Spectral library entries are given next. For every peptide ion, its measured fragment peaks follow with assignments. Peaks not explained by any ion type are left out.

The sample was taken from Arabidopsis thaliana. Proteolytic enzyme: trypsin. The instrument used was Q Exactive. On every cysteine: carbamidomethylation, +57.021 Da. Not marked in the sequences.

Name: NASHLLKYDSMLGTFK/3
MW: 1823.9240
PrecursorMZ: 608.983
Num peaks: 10
523.2629 27 b5
565.3357 34 y5
595.2959 21 y10 2+
619.3229 18 b6-NH3
636.3492 22 b6
696.3698 18 y6
776.9212 22 y13 2+
783.4133 78 y7
898.4329 100 y8
1061.5063 93 y9
Match confidence: secure